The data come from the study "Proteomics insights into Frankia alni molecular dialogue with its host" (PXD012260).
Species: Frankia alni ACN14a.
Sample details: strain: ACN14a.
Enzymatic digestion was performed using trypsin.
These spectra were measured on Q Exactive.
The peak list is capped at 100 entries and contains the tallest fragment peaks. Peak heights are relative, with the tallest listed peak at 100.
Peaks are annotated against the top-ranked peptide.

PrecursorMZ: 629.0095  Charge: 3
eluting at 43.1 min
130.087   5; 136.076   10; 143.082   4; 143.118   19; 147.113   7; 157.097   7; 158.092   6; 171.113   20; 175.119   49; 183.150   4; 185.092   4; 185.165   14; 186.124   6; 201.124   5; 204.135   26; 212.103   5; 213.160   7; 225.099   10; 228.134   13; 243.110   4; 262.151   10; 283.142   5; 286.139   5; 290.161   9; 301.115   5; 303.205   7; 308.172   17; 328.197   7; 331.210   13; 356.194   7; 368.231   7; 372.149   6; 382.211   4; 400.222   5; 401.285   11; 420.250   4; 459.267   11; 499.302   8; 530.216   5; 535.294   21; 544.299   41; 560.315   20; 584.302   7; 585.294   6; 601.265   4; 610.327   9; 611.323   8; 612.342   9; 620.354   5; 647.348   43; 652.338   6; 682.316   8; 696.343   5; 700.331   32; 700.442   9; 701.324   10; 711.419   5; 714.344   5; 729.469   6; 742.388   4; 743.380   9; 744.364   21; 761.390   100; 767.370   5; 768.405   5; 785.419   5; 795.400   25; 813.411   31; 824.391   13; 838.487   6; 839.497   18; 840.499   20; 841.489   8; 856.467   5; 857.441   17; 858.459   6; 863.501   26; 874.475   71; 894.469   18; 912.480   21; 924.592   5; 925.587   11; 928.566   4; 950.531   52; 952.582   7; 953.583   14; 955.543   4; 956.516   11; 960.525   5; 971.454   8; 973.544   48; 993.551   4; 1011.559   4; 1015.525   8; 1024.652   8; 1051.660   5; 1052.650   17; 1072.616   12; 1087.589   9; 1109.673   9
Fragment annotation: 175.119: y1+, 331.210: y3+, 459.267: y4+, 560.315: y5+, 647.348: y6+, 761.390: y7+, 874.475: y8+, 973.544: y9+, 1072.616: y10+, 171.113: b2+, 228.134: b3+, 400.222: b5+, 585.294: b8+, 700.331: b9+, 813.411: b10+, 912.480: b11+, 158.092: y1-NH3+, 743.380: y7-H2O+, 744.364: y7-NH3+, 856.467: y8-H2O+, 857.441: y8-NH3+, 956.516: y9-NH3+, 382.211: b5-H2O+, 682.316: b9-H2O+, 795.400: b10-H2O+, 894.469: b11-H2O+, 143.118: a2+, 785.419: a10+, 185.165: int(IV-CO), 213.160: int(IV), 301.115: int(GGAD)
Putative peptide: VAGTAGGADIVVINSTQGVR 99%
PTMs: none | Chemical formula: C79H137N25O28 | Mass error: +0.1 ppm | Backbone bonds with an ion: 14 of 19 | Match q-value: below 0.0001 | Protein: Short-chain type dehydrogenase/reductase (FRAAL6245, Q0RCF7) | Location: 142-161 | Neutral mass: 1884.007 Da
Apparently also in the isolation window: GVEFGDGFTTAR/2 at m/z 628.80, with 157.097: b2+, 286.139: b3+, 652.338: y6+, 767.370: y7+, 824.391: y8+, 971.454: y9+